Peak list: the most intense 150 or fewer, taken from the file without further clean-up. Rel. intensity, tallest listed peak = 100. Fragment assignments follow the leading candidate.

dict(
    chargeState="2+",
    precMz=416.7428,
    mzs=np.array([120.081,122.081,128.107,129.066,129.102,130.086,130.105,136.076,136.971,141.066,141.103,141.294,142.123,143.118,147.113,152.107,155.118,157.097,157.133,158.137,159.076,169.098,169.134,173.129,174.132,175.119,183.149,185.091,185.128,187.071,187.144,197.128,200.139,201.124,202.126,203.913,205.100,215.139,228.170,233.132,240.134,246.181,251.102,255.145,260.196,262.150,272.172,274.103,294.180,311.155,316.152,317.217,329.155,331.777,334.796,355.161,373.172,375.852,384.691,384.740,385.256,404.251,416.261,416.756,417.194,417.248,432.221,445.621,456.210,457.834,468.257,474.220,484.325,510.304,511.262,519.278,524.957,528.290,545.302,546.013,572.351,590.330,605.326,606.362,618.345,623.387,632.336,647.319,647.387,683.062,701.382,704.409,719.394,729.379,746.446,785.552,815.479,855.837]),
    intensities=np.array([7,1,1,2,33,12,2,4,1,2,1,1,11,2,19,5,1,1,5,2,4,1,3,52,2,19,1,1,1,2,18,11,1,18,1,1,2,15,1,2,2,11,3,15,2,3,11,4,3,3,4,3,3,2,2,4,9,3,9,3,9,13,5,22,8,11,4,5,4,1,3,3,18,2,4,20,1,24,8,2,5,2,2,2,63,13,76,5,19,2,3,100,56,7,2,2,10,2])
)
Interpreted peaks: 618.345 = y6 | 719.394 = y7 | 129.102 = y1-H2O | 519.278 = y5 | 147.113 = y1 | 187.144 = a2 | 215.139 = b2 | 404.251 = y4 | 130.086 = y1-NH3 | 197.128 = b2-H2O | 246.181 = y2 | 373.172 = internal-VDSA | 274.103 = internal-DSA | 316.152 = internal-TVD | 317.217 = y3 | 701.382 = y7-H2O | 130.105 = y1-H2O M+1 | 228.170 = y2-H2O
Assignment: LTVDSAVK
Match confidence: almost certain
Mods: none | Intensity explained: 33% | Cleavages seen: 7 of 7 | Observed mass: 831.471 Da | Residues the ladder does not order: none

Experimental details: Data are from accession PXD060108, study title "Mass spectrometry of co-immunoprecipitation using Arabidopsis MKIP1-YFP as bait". The sample comes from Arabidopsis thaliana. Experimental condition: strain: Col-0; extract: anti-YFP co-immunoprecipitate. Digest: trypsin. Source instrument: Q Exactive. Fragment peaks have been charge-reduced to 1+ wherever their charge could be determined.